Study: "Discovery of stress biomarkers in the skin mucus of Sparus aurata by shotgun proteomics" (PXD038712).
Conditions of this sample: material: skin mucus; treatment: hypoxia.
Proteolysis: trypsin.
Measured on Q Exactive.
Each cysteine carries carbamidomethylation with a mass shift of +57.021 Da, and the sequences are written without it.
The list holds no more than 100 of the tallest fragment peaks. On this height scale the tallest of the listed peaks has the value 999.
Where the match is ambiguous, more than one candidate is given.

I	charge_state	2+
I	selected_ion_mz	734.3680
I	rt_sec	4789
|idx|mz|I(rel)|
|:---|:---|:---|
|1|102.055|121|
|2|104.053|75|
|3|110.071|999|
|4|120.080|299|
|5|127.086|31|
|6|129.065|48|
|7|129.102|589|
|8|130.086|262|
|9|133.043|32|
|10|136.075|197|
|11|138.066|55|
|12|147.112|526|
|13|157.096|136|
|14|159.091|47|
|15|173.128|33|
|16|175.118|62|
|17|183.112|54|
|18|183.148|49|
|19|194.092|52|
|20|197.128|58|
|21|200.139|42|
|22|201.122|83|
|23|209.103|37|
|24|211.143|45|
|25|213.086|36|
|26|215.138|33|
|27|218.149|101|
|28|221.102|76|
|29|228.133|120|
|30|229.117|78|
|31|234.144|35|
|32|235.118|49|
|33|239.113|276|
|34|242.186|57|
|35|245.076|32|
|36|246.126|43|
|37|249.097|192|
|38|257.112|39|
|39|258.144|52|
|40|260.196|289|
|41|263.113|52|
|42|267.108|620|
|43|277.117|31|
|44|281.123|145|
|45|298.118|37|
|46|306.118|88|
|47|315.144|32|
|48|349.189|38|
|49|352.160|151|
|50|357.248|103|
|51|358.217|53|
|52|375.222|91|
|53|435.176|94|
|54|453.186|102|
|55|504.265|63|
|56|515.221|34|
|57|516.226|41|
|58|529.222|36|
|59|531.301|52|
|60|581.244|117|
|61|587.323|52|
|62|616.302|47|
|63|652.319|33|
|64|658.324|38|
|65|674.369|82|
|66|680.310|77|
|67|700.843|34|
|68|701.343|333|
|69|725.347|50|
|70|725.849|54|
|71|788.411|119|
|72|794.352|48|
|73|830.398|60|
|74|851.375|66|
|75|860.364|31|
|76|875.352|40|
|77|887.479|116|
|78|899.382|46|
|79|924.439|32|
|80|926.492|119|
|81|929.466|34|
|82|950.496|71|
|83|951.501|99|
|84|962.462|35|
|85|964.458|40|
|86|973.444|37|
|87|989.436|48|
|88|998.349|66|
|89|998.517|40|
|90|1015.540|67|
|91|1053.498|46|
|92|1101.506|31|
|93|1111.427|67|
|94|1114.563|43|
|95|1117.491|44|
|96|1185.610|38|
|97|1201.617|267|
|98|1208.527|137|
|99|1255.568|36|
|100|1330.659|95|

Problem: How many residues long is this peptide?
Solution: 12 amino acid residues.

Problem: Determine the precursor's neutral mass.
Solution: 1466.721 Da. Working: subtract the proton mass 1.00728 from the m/z, then multiply by 2.

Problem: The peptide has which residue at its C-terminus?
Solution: K, that is, lysine.

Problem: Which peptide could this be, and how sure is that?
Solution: HEWQVNGLEDLK
How sure: high, 99%

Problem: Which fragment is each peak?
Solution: 102.055 is imm E | 110.071 is imm H | 129.102 is y1-H2O | 130.086 is y1-NH3 | 147.112 is y1 | 159.091 is imm W | 200.139 is int(QV-CO) | 201.122 is int(DL-CO) | 228.133 is int(QV) | 229.117 is int(DL) | 239.113 is a2 | 242.186 is y2-H2O | 245.076 is int(ED) | 249.097 is b2-H2O | 260.196 is y2 | 267.108 is b2 | 315.144 is int(WQ) | 375.222 is y3 | 435.176 is b3-H2O | 453.186 is b3 | 504.265 is y4 | 581.244 is b4 | 652.319 is a5 | 674.369 is y6 | 680.310 is b5 | 725.849 is p-NH3^2 | 788.411 is y7 | 794.352 is b6 | 851.375 is b7 | 887.479 is y8 | 964.458 is b8 | 998.517 is y9-NH3 | 1015.540 is y9 | 1201.617 is y10 | 1208.527 is b10 | 1330.659 is y11

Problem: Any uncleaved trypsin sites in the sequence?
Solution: Count: 0.

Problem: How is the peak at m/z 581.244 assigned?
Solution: What appears at m/z 581.244 is b4, namely the first 4 residues (HEWQ), charge 1+.

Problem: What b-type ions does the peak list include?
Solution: b2, b3, b4, b5, b6, b7, b8 and b10.

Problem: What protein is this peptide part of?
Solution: Cofilin 1 (CFL1, A0A671TTS1), residues 188 to 199.